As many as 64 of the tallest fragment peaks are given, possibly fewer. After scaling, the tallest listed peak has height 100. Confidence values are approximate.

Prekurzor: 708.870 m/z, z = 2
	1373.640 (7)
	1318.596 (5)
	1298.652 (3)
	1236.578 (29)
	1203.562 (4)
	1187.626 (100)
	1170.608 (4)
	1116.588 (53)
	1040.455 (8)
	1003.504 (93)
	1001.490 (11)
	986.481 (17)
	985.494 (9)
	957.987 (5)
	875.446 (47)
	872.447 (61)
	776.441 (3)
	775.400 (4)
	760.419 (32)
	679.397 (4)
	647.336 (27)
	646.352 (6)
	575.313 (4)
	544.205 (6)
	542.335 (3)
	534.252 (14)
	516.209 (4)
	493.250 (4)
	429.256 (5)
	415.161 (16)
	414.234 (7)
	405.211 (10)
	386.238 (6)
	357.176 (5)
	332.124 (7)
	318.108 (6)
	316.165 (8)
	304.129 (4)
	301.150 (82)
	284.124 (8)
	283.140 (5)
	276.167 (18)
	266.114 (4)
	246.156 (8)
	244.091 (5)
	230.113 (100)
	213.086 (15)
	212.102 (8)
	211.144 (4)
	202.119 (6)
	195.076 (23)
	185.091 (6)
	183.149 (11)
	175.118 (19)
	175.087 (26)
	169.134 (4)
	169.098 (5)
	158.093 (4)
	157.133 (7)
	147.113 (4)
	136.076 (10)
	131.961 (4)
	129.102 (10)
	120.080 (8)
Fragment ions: y(1) = 175.118 | y(2) = 276.167 | y(3) = 405.211 | y(4) = 534.252 | y(5) = 647.336 | y(6) = 760.419 | y(7) = 875.446 | y(8) = 1003.504 | y(9) = 1116.588 | y(10) = 1187.626 | b(2) = 230.113 | b(3) = 301.150 | b(4) = 414.234 | y(1)-NH3 = 158.093 | y(8)-H2O = 985.494 | y(8)-NH3 = 986.481 | y(8)-H2O^2 = 493.250 | y(10)-NH3 = 1170.608 | y(11)-NH3 = 1298.652 | b(2)-H2O = 212.102 | b(2)-NH3 = 213.086 | b(3)-H2O = 283.140 | b(3)-NH3 = 284.124 | a(2) = 202.119 | a(4) = 386.238 | int. QD = 244.091 | int. IQD = 357.176
Call: TQAIQDILEETR
Confidence: secure
Elemental formula: C59H101N17O23
Bonds covered: 10 of 11
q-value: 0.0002
Precursor neutral mass: 1415.725 Da

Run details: Sample conditions: organism: Metallosphaera javensis and Candidatus Micrarchaeota ARM-1; material: whole cells; treatment: co-culture with symbiont ARM-1. The proteins underwent trypsin digestion. Acquisition details: instrument Orbitrap Exploris 480, fragmentation HCD.